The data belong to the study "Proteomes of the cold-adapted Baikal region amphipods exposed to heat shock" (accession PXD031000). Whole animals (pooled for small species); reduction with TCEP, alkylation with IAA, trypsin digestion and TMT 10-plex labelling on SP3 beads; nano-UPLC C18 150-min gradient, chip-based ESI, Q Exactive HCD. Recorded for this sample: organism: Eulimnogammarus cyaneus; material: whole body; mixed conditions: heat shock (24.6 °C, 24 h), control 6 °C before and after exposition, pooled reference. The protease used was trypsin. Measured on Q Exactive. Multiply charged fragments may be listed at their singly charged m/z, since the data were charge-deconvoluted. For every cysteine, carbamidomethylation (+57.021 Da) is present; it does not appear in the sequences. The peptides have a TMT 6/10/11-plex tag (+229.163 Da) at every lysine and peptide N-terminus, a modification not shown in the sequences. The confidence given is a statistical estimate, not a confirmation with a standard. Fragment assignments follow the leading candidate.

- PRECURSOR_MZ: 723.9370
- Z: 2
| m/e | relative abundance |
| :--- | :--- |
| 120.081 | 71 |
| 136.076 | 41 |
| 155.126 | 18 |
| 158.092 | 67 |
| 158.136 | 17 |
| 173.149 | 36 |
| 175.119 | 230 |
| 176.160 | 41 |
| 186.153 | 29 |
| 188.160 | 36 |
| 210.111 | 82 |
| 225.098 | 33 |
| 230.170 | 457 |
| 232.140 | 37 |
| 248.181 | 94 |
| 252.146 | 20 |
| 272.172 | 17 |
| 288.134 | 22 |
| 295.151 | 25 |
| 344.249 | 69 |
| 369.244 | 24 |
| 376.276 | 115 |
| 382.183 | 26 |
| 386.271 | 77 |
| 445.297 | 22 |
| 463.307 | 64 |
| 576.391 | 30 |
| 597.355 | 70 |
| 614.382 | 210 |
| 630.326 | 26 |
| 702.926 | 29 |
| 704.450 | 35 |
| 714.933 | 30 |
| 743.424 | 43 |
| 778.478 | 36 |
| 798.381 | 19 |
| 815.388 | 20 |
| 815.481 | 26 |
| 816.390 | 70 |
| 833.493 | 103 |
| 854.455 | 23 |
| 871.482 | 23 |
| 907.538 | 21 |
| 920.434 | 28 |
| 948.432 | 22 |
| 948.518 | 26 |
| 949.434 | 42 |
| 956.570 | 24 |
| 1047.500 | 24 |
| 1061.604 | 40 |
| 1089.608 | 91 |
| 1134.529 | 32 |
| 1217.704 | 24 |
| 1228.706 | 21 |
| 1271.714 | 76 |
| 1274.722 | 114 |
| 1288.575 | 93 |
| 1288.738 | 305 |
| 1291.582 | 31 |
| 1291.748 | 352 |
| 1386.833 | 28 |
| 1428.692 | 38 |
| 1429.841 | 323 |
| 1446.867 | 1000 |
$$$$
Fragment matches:
mz,ion
230.170,cleaved tag
376.276,y1
386.271,b1
445.297,y2-H2O
463.307,y2
576.391,y3
597.355,b3-NH3
614.382,b3
704.450,y4
714.933,precursor-H2O^2+
743.424,b4
815.481,y5-H2O
833.493,y5
854.455,b5-NH3
871.482,b5
948.518,y6
1061.604,y7
1446.867,precursor
Candidate: RLDEQLSK
Est. probability: 0.50
Competing matches: RLDEQISK - 0.50
These differ only by I and L, which have the same mass.